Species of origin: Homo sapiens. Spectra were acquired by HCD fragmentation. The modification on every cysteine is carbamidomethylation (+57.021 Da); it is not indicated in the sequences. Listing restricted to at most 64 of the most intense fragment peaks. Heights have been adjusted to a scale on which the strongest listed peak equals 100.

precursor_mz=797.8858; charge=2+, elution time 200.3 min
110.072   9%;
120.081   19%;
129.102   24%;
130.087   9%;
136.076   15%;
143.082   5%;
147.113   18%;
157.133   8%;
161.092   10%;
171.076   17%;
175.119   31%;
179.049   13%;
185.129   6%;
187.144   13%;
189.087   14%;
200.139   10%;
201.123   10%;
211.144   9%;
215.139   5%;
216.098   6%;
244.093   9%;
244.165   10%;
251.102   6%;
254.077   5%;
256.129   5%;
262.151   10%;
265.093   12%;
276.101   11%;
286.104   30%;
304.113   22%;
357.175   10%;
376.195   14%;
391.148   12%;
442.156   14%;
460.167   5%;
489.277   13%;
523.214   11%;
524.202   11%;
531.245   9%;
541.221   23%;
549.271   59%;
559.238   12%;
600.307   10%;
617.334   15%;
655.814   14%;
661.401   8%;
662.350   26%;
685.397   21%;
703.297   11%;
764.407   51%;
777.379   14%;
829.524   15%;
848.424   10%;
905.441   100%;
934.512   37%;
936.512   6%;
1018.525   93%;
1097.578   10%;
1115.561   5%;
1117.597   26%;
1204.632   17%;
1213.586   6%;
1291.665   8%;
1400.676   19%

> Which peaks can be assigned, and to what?
129.102 is y1-H2O+ | 130.087 is y1-NH3+ | 147.113 is y1+ | 161.092 is a2+ | 171.076 is b2-H2O+ | 189.087 is b2+ | 211.144 is int(LP) | 244.093 is int(GAD) | 286.104 is b3-H2O+ | 304.113 is b3+ | 357.175 is int(LGAD) | 391.148 is b4+ | 460.167 is b5-H2O+ | 549.271 is y5+ | 559.238 is b6-H2O+ | 662.350 is y6+ | 777.379 is y7+ | 848.424 is y8+ | 905.441 is y9+ | 1018.525 is y10+ | 1117.597 is y11+ | 1204.632 is y12+ | 1291.665 is y13+

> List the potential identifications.
STN(+0.98)SSVLGADLPSSMK 0.99

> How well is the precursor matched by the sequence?
We calculate m/z 797.8851, so the error is +0.9 ppm.

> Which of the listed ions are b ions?
b2, b3 and b4.

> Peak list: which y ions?
y1, y5, y6, y7, y8, y9, y10, y11, y12 and y13.